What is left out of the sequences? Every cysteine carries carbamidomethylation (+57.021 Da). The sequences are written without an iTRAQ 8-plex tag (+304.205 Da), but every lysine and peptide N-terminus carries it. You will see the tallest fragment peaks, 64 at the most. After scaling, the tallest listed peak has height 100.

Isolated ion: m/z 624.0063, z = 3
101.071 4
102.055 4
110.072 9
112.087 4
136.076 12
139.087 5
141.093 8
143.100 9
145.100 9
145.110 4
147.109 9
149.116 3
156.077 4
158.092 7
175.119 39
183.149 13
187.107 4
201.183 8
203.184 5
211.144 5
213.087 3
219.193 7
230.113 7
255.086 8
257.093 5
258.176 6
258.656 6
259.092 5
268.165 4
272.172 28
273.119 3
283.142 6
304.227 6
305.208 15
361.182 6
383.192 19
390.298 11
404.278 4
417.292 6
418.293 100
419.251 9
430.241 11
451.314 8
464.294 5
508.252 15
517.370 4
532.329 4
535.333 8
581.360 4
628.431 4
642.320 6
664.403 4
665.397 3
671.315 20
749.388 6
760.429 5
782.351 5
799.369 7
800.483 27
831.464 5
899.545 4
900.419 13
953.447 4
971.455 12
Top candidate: LPIGDVATQYFADR
Reliability: secure, 99%
Modified residues: only the fixed ones
Chemical formula: C78[13C]7H132N21[15N]O25
Calculated monoisotopic mass: 1868.9939 Da
Backbone bonds with an ion: 10 of 13
Order not fixed by the main ion series: P2-I3, G4-D5, A12-D13
Peak assignments:
101.071,Q immonium
112.087,R-NH3 immonium
136.076,Y immonium
158.092,y1-NH3
175.119,y1
183.149,internal PI-CO
211.144,internal PI
230.113,internal TQ
268.165,internal PIG
273.119,y2-NH3
361.182,y3
383.192,internal PIGD
390.298,a1
418.293,b1
508.252,y4
628.431,b3
671.315,y5
782.351,y6-NH3
799.369,y6
800.483,b5
899.545,b6
900.419,y7
953.447,y8-H2O
971.455,y8

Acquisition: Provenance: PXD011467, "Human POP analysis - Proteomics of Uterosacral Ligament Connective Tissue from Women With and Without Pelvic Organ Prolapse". Sample organism: Homo sapiens. Recorded for this sample: material: uterosacral ligament connective tissue. The enzyme used for digestion was trypsin. Acquisition instrument: Q Exactive.